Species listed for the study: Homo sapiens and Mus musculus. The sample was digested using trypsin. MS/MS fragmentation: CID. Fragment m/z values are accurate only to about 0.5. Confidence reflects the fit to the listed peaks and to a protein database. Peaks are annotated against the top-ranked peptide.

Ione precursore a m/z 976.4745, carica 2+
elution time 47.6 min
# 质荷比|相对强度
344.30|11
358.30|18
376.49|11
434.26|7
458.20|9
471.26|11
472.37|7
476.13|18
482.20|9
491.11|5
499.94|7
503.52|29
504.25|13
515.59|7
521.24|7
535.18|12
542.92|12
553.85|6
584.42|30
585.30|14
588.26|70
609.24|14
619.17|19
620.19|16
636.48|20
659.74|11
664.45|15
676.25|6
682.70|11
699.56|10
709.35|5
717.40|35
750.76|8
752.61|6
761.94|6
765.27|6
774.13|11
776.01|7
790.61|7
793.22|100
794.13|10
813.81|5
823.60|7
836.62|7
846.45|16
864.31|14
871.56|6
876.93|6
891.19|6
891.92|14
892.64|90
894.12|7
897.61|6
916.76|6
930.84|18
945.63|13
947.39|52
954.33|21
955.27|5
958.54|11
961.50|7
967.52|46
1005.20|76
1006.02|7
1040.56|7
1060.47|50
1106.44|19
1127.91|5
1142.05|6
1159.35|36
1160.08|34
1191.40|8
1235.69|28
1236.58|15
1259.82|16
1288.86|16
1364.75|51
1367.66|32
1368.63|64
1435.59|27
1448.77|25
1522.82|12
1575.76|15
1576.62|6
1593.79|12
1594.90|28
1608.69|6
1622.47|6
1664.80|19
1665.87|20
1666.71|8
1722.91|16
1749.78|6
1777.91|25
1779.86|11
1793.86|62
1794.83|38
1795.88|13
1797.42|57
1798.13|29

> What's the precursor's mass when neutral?
1950.934 Da = 2 × (m/z − 1.00728).

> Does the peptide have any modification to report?
Yes, this peptide carries a TMT 6/10/11-plex tag on the N-terminus, carbamidomethylation on C3 and carbamidomethylation on C4.

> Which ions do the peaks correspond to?
b2	344.30
a3	476.13
b3	504.25
y6	588.26
b4	664.45
y7	717.40
a5	765.27
b5	793.22
b5+i	794.13
y8	846.45
a6	864.31
b6	892.64
y9	947.39
parent-H2O^2	967.52
b7	1005.20
b7+i	1006.02
y10	1060.47
b8	1106.44
y11	1159.35
b9	1235.69
b9+i	1236.58
y12	1288.86
b10	1364.75
b11	1435.59
y13	1448.77
b12	1522.82
b13-H2O	1575.76
b13-H2O+i	1576.62
b13	1593.79
y14	1608.69
b14	1664.80
a15	1749.78
b15	1777.91

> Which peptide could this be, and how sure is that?
[TMT6plex]-GGC[Carbamidomethyl]C[Carbamidomethyl]EVITEEASAALR - very strong, 99%

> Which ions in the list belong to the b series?
b2, b3, b4, b5, b6, b7, b8, b9, b10, b11, b12, b13, b14 and b15.

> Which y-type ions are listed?
y6, y7, y8, y9, y10, y11, y12, y13 and y14.

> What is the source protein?
HECT domain E3 ubiquitin protein ligase 4 (Hectd4, E9Q2E4, Mus musculus), residues 2001 to 2016.